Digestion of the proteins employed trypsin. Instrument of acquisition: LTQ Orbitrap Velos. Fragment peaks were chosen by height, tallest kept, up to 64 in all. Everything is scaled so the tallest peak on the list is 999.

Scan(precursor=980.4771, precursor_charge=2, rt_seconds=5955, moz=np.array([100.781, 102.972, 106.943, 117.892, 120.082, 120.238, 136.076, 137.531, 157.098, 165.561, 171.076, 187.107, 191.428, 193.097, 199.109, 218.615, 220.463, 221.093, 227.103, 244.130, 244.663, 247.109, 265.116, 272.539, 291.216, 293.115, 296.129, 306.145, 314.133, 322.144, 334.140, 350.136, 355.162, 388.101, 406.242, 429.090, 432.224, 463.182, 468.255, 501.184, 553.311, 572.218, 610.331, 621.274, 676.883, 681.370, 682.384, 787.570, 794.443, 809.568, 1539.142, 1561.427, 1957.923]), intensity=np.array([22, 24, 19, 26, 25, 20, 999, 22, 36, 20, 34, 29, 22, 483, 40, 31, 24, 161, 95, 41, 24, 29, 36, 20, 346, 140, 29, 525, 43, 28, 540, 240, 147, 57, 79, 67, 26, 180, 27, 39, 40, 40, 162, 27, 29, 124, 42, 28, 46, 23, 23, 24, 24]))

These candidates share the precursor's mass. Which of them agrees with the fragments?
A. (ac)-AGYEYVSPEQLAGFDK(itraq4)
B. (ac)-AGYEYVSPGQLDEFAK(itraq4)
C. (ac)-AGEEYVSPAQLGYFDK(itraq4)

A, that is, (ac)-AGYEYVSPEQLAGFDK(itraq4). b and y ions matched in the spectrum: 8 for A, 4 for B and 4 for C.

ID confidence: 99%
Explained peaks: 136.076 -> imm(Y), 334.140 -> b3, 306.145 -> a3, 193.097 -> int GY-CO, 291.216 -> y1, 350.136 -> int GYE, 463.182 -> b4, 610.331 -> y4, 221.093 -> int GY, 355.162 -> int PEQ, 293.115 -> int YE, 681.370 -> y5, 227.103 -> int PE, 406.242 -> y2, 314.133 -> int SPE, 553.311 -> y3, 199.109 -> int PE-CO, 171.076 -> b2, 187.107 -> int VS, 120.082 -> imm(F)